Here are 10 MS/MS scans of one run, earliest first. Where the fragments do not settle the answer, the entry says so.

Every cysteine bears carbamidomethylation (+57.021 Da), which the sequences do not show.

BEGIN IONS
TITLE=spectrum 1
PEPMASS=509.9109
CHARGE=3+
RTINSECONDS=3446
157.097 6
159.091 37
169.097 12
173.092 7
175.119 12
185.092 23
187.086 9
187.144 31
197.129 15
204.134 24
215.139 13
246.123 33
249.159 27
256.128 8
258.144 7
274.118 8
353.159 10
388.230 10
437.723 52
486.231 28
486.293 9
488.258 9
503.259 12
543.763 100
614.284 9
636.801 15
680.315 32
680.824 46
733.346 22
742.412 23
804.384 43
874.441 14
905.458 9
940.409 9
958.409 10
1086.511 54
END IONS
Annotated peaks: 157.097 -> int PS-CO, 159.091 -> imm W, 169.097 -> b_2, 185.092 -> int PS, 204.134 -> y_2, 246.123 -> int SW-CO, 256.128 -> b_3, 274.118 -> int SW, 437.723 -> y_8^2, 486.231 -> y_9-H2O^2, 543.763 -> y_10^2, 636.801 -> y_11^2, 680.315 -> y_12^2, 874.441 -> y_8, 1086.511 -> y_10
Hits:
1. APSWPDDRNSPTGK [fairly confident]
Molecular formula: C65H98N20O23; Protein's organism: Pseudomonas aeruginosa
Probable second peptide in the scan: LTATEDAAAR, 2+, precursor 509.76. Ions: 175.119 -> y_1, 215.139 -> b_2, 388.230 -> y_4, 503.259 -> y_5, 733.346 -> y_7, 804.384 -> y_8

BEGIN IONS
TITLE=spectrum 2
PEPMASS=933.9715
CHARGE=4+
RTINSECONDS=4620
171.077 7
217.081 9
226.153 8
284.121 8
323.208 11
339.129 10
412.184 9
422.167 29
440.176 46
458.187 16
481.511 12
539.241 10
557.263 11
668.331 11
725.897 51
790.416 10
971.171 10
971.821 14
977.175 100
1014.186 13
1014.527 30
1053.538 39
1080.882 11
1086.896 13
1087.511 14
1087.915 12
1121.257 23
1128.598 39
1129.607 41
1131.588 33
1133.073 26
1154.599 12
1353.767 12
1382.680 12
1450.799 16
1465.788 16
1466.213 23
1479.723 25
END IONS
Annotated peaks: 226.153 -> int KP, 323.208 -> int PPK, 412.184 -> int QPAD, 458.187 -> b_5-H2O, 557.263 -> b_6-H2O, 668.331 -> int PADQQK, 725.897 -> y_13^2, 790.416 -> y_14^2, 977.175 -> y_26^3, 1014.527 -> y_9-NH3, 1053.538 -> y_28^3, 1087.511 -> b_11, 1128.598 -> y_10, 1129.607 -> y_10 iso1, 1131.588 -> y_20^2, 1353.767 -> y_12, 1450.799 -> y_13
Hits:
1. EGSTTVTQPADQQKPEAQKEEPPKPGSTLEQLQR [tentative]

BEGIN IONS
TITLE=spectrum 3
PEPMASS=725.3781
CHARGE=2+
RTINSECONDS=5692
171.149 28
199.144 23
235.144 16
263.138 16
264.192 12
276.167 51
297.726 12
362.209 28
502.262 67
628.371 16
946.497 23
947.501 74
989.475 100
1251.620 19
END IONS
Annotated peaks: 171.149 -> a_2, 199.144 -> b_2, 235.144 -> int VY-CO, 263.138 -> int VY, 362.209 -> b_3, 628.371 -> y_6, 989.475 -> y_9, 1251.620 -> y_11
Hits:
1. VVYVSCNPATLAR [fairly confident]
Molecular formula: C63H104N18O19S; Protein's organism: Pseudomonas aeruginosa

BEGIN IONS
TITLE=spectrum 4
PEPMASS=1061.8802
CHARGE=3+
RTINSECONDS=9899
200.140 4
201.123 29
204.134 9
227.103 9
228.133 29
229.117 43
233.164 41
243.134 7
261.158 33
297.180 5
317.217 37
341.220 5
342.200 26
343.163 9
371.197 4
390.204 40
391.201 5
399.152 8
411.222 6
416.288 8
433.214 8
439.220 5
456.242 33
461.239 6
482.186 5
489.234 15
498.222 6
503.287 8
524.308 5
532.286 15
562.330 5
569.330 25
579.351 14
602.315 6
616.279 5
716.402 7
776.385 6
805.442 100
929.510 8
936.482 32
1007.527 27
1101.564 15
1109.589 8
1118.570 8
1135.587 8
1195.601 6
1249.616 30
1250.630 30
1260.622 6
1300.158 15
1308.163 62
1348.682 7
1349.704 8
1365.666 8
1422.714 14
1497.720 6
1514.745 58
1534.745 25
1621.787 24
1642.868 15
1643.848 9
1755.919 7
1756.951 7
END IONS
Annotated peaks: 201.123 -> a_2, 229.117 -> b_2, 342.200 -> b_3, 399.152 -> int PEGD, 433.214 -> y_4, 439.220 -> b_4-NH3, 456.242 -> b_4, 532.286 -> y_5, 569.330 -> b_5, 716.402 -> y_7, 929.510 -> y_9, 1250.630 -> y_25-H2O^2, 1308.163 -> y_26^2, 1497.720 -> y_15-NH3, 1514.745 -> y_15, 1642.868 -> y_16, 1755.919 -> y_17
Hits:
1. DLLNLPEGDTGFGVIKPSGSEQNVAIVSGNR [fairly confident]
Molecular formula: C137H223N39O48; Protein's organism: Pseudomonas aeruginosa
Probable second peptide in the scan: FIELSGEVNQAMPEYVLGK, 2+, precursor 1062.54. Ions: 204.134 -> y_2, 261.158 -> b_2, 317.217 -> y_3, 390.204 -> b_3, 416.288 -> y_4, 503.287 -> b_4, 579.351 -> y_5, 805.442 -> y_7, 936.482 -> y_8, 1249.616 -> y_11, 1348.682 -> y_12, 1534.745 -> y_14, 1621.787 -> y_15

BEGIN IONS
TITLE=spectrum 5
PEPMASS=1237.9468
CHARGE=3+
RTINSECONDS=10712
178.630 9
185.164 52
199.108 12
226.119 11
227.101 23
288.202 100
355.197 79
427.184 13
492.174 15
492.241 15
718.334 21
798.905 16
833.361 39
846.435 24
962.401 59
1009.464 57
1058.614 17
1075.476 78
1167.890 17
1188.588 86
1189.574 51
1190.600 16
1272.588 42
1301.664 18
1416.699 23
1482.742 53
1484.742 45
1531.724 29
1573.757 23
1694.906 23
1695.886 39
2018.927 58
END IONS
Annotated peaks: 185.164 -> a_2, 199.108 -> int PE-CO, 226.119 -> int PQ, 227.101 -> int PE, 288.202 -> y_2, 355.197 -> int PEK, 427.184 -> int PEEA, 492.174 -> int NFDD, 492.241 -> int PPAPE, 718.334 -> y_6, 833.361 -> y_7, 962.401 -> y_8, 1009.464 -> y_17^2, 1075.476 -> y_9, 1188.588 -> y_10, 1301.664 -> y_11, 1416.699 -> y_12, 1484.742 -> b_14, 1531.724 -> y_13, 1694.906 -> b_16
Hits:
1. LVPEKPPAPEPEEAPLPQNFDDILLEDDEADLR [fairly confident]
Molecular formula: C165H255N39O58; Protein's organism: Pseudomonas aeruginosa

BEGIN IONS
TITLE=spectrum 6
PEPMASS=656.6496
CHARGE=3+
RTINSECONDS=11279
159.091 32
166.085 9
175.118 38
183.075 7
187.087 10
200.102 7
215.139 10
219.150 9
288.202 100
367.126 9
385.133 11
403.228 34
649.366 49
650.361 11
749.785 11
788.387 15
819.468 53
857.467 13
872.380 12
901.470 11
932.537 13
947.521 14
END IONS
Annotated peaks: 175.118 -> y_1, 183.075 -> b_2-H2O, 200.102 -> int AQ, 288.202 -> y_2, 385.133 -> b_4-H2O, 403.228 -> y_3, 649.366 -> y_5, 819.468 -> y_7, 947.521 -> y_8
Hits:
1. EADSLFDDGAQGLFVDLR [fairly confident]
Molecular formula: C86H130N22O31; Protein's organism: Pseudomonas aeruginosa

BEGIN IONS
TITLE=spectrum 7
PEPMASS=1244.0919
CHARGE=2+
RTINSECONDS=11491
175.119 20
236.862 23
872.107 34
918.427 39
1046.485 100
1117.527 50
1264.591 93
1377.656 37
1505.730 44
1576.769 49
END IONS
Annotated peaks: 175.119 -> y_1, 918.427 -> y_9, 1046.485 -> y_11, 1117.527 -> y_12, 1264.591 -> y_13, 1505.730 -> y_15, 1576.769 -> y_16
Hits:
1. YLFDASDVAQLFAGAGSQGPSETR [fairly confident]
Molecular formula: C109H163N29O38; Protein's organism: Pseudomonas aeruginosa

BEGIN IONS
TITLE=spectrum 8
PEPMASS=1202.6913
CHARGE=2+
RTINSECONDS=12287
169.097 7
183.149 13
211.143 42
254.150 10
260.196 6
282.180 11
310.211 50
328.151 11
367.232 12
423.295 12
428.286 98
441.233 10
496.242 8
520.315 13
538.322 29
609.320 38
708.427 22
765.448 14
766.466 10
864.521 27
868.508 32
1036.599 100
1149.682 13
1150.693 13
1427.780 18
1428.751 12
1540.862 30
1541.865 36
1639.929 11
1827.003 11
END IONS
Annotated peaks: 169.097 -> int PA, 183.149 -> int PL-CO, 211.143 -> int PL, 254.150 -> b_3, 260.196 -> y_2, 282.180 -> int LPA, 310.211 -> int VPL, 328.151 -> int PTE, 367.232 -> b_4, 423.295 -> int PLVL, 428.286 -> y_4, 441.233 -> int PTEI, 496.242 -> int PAPTE, 538.322 -> int PLVLD, 609.320 -> int PAPTEI, 765.448 -> b_8, 864.521 -> b_9, 868.508 -> y_8, 1036.599 -> y_10, 1149.682 -> y_11, 1150.693 -> y_11 iso1, 1427.780 -> y_13, 1540.862 -> y_14, 1541.865 -> y_14 iso1, 1639.929 -> y_15
Hits:
1. GVPLVLDAVIDYLPAPTEIPAIK [fairly confident]
Molecular formula: C114H186N24O32; Protein's organism: Pseudomonas aeruginosa

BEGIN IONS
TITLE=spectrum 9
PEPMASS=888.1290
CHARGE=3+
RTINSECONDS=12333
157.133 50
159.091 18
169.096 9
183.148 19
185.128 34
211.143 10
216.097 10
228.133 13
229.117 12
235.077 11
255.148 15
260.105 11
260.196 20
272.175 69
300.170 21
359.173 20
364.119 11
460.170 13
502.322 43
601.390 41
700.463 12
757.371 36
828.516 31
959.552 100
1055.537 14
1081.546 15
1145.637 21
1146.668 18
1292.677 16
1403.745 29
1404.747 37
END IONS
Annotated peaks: 157.133 -> a_2, 185.128 -> b_2, 216.097 -> int TN, 228.133 -> int IN, 229.117 -> int DI, 260.105 -> int MQ, 260.196 -> y_2, 359.173 -> int VMQ, 364.119 -> int SEM[+15.9949], 502.322 -> y_4, 601.390 -> y_5, 700.463 -> y_6, 757.371 -> b_7, 828.516 -> y_7, 959.552 -> y_8, 1055.537 -> b_10
Hits:
1. ALTNEDIINAVSEM[+15.9949]SVMQVVELIK [fairly confident]
Molecular formula: C114H196N28O40S2; Protein's organism: Pseudomonas aeruginosa

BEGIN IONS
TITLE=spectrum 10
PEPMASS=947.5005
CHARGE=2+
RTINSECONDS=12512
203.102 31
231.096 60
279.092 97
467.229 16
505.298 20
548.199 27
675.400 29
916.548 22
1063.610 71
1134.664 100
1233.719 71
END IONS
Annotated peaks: 203.102 -> a_2, 231.096 -> b_2, 505.298 -> y_5, 548.199 -> b_5, 675.400 -> y_7, 916.548 -> y_9, 1063.610 -> y_10, 1134.664 -> y_11, 1233.719 -> y_12
Hits:
1. TEMDALVAFLQGLGTSIK [fairly confident]
Molecular formula: C84H140N20O27S; Protein's organism: Pseudomonas aeruginosa

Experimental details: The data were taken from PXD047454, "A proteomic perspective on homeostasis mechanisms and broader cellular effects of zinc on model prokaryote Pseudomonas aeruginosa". Species sampled: Pseudomonas aeruginosa PAO1. The sample: material: cells; medium: M9 minimal medium; time: 16 h (mid-log phase). Enzymatic digestion was performed using trypsin. Spectra from Q Exactive.